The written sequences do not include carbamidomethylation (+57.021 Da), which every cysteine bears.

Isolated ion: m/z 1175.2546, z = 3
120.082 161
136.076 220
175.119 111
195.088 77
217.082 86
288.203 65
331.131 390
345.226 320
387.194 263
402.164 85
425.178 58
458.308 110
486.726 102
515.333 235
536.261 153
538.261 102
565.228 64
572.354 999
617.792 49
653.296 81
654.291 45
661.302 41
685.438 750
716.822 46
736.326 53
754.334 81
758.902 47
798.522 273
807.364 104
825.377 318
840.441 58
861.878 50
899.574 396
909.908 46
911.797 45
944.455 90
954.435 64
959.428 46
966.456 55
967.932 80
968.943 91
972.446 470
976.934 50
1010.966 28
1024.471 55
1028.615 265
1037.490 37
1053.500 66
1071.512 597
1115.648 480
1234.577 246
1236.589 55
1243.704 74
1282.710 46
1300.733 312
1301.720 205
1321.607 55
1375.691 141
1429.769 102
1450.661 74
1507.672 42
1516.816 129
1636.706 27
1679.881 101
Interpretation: RAFLERGHTEIDTAFVYSEGQSETILGGLGLR with an M+1 precursor
Est. probability: 75%
Close rivals: R(cit)AFLERGHTEIDTAFVYSEGQSETILGGLGLR, 10%
From protein: Aldo-keto reductase family 7 member A3 (AKR7A3, O95154)
Identified fragments for the first candidate: Imm-F = 120.082, Imm-Y = 136.076, y1 = 175.119, int(GH) = 195.088, int(DT) = 217.082, y2 = 288.203, y3 = 345.226, int(SEGQ) = 402.164, int(GHTE) = 425.178, y4 = 458.308, y5 = 515.333, y6 = 572.354, y7 = 685.438, y15(2+) = 758.902, y8 = 798.522, y16(2+) = 840.441, y9 = 899.574, y10 = 1028.615, y11 = 1115.648, y12 = 1243.704, y13-18 = 1282.710, y13 = 1300.733, y26(2+) = 1375.691, y14 = 1429.769, y15 = 1516.816, y16 = 1679.881

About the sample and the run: Sample from Homo sapiens. Dissociation method: HCD.